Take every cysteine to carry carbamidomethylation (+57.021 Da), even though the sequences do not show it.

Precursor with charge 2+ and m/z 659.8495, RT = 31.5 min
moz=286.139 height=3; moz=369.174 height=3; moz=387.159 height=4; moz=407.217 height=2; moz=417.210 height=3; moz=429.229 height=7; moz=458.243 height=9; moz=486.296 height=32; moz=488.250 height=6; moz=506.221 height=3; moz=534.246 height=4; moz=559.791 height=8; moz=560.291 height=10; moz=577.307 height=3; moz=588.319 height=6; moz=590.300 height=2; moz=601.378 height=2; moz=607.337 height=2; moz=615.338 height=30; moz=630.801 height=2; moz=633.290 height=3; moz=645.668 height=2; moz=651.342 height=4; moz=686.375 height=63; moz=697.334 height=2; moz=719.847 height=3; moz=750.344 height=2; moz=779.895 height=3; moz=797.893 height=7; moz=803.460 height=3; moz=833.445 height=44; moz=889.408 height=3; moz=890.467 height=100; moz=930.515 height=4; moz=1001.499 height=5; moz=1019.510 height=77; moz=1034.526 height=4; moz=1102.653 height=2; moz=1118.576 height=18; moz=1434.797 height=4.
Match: SLVEGFAEPLTR - 0.99
Chemical formula: C59H95N15O19 | Matched intensity: 81% | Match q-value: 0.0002 | Source protein: Hemerythrin-like domain-containing protein (PDIGIT_LOCUS2299, A0A9W4U5M6) | Residues: 137-148 | Stretches of unproven order: S1-L2, P9-R12
Peak labels: 486.296 y4, 615.338 y5, 686.375 y6, 833.445 y7, 890.467 y8, 1019.510 y9, 1118.576 y10, 559.791 y10 2+, 429.229 b4, 1001.499 y9-H2O, 607.337 y11-H2O 2+, 651.342 prec-NH3 2+, 286.139 internal VEG, 560.291 y10 2+ isotope

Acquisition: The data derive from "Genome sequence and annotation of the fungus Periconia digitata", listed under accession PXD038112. This one is from Periconia digitata. The sample: strain: Y3 (CNCM I-4278); material: mycelium. Enzymatic digestion was performed using trypsin. The instrument in this experiment was timsTOF Pro.